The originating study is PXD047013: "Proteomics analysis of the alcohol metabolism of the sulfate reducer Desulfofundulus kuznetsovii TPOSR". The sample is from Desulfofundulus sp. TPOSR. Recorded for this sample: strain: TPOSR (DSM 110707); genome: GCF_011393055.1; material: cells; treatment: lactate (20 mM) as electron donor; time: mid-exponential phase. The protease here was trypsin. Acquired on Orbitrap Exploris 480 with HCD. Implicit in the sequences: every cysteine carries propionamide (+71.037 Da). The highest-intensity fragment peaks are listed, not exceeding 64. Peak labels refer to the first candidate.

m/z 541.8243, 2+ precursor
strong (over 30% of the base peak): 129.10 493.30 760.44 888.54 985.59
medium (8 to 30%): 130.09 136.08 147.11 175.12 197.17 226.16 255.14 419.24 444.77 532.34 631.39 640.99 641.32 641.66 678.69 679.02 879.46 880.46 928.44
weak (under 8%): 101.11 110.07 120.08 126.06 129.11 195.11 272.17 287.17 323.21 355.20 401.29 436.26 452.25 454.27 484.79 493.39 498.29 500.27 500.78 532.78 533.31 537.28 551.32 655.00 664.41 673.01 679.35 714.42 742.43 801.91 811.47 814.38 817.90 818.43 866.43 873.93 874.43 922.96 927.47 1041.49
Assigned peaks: {"y1 +R": 175.12, "y2 +P": 272.17, "y3 +F": 419.24, "y5 +VL": 631.39, "y6 +E": 760.44, "y7 +K": 888.54, "y7^2+": 444.77, "y8 +P": 985.59, "y8^2+": 493.30, "b2 +PP": 195.11, "b3 +K": 323.21, "b4 +E": 452.25, "b5 +V": 551.32, "b6 +L": 664.41, "b7 +F": 811.47, "y2-NH3": 255.14, "y6-H2O": 742.43, "y7-NH3^2+": 436.26, "y8-NH3^2+": 484.79, "precursor-NH3^2+": 533.31, "PK internal": 226.16, "PKE internal": 355.20, "PKEV internal": 454.27, "PKEVLF internal": 714.42, "imm K": 101.11, "imm F": 120.08, "imm R": 129.11}
Call: PPKEVLFPR
Match probability: 99%
PTMs: none
Formula: C52H83N13O12
Theoretical neutral mass: 1081.6284 Da
Mass error: +5.2 ppm
Backbone bonds with an ion: 8 of 8
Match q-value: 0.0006
Observed mass: 1081.634 Da
Peptide ends: one end was not made by the enzyme
Order not shown by the fragments: none